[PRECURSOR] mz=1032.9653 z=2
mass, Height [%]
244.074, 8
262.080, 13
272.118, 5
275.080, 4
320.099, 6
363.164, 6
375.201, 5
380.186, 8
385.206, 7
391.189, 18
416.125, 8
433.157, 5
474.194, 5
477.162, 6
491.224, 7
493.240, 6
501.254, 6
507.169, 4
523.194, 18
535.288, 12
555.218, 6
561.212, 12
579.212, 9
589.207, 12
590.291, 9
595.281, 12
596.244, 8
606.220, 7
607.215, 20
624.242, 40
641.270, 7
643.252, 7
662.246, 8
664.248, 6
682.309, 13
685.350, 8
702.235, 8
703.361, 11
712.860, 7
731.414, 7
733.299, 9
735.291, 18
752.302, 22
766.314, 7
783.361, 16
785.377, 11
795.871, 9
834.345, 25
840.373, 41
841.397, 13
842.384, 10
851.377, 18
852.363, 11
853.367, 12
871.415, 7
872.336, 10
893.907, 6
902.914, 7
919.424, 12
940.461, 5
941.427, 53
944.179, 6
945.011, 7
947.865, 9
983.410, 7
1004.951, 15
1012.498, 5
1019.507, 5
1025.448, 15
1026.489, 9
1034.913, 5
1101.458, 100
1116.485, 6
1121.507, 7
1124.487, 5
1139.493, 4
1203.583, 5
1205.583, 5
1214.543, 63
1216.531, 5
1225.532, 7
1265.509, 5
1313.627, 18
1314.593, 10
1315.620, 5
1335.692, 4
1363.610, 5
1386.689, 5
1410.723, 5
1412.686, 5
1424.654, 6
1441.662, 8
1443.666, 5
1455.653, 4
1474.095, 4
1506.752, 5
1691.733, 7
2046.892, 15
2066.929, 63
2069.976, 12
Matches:
1. TC(cam)TNFQVLC(cam)TGTSGFSER, 0.99
Mods: carbamidomethylation on C2 and carbamidomethylation on C9 | Chemical formula: C85H133N25O31S2 | Calculated monoisotopic mass: 2063.9041 Da | Precursor mass error: +5.8 ppm | Matched intensity: 48% | Backbone bonds with an ion: 11 of 17 | Organism: Mus musculus
Peak annotations: 1101.458 y10 | 1214.543 y11 | 941.427 y9 | 840.373 y8 | 624.242 b5 | 834.345 b7-NH3 | 752.302 b6 | 607.215 b5-NH3 | 523.194 int(C(cam)TNF) | 391.189 y3 | 851.377 b7 | 1313.627 y12 | 783.361 y7 | 262.080 b2 | 682.309 y6 | 595.281 y5 | 1441.662 y13 | 244.074 b2-H2O | 596.244 a5 | 491.224 int(TNFQ) | 1225.532 b10 | 1424.654 y13-NH3 | 893.907 y16-NH3(2+) | 363.164 int(TNF) | 375.201 int(FQV) | 1265.509 b11-NH3 | 1124.487 b9

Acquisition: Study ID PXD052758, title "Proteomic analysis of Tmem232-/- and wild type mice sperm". Biological source: Mus musculus. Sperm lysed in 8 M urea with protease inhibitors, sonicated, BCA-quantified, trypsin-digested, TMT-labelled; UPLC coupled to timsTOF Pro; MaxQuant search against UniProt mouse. For digestion, trypsin was used. Acquisition was done on timsTOF Pro. Peaks come from MaxQuant's processed lists, in which most multiply charged fragments are given as 1+.